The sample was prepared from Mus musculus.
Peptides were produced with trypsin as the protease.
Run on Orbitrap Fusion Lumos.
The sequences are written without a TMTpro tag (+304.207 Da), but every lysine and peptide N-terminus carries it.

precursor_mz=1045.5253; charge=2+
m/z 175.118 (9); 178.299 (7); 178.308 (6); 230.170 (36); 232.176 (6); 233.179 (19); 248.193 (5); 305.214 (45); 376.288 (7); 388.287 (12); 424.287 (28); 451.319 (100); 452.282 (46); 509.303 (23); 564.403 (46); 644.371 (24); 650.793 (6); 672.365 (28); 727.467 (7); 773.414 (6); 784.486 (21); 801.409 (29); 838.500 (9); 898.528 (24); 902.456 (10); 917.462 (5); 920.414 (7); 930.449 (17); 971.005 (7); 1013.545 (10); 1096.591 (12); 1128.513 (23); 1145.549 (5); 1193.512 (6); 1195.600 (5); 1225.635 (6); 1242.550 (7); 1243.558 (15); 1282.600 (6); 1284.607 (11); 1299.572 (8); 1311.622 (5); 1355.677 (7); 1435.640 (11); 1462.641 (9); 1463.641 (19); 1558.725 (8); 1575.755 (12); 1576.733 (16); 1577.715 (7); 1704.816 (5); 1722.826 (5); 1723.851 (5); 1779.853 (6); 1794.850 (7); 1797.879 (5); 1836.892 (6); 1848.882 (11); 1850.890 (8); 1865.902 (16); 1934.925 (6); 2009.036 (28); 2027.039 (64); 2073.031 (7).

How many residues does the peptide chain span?
It contains 12 residues.

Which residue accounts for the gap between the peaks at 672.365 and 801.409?
A residue mass of 129.043, that of glutamate (E), matches the observed gap of 129.044.

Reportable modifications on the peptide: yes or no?
Yes, the following: oxidation on M6.

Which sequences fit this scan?
FGYEEM[Oxidation]DNGYLK
ID confidence: 0.99
Other possibilities: n/a

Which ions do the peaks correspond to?
305.214 -> intact tag, 424.287 -> a1+, 451.319 -> y1+, 452.282 -> b1+, 509.303 -> b2+, 564.403 -> y2+, 644.371 -> a3+, 672.365 -> b3+, 727.467 -> y3+, 773.414 -> a4+, 784.486 -> y4+, 801.409 -> b4+, 898.528 -> y5+, 902.456 -> a5+, 930.449 -> b5+, 1096.591 -> y7-CH4SO+, 1128.513 -> b7-CH4SO+, 1225.635 -> y8-CH4SO+, 1242.550 -> b8-CH4SO+, 1299.572 -> b9-CH4SO+, 1462.641 -> b10-CH4SO+

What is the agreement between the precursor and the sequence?
Theory gives m/z 1045.5234; the error is then +1.8 ppm.

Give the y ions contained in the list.
y1, y2, y3, y4 and y5.

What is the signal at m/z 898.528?
The ion y5+ gives the peak at m/z 898.528; it corresponds to the last 5 residues (NGYLK), charge 1+.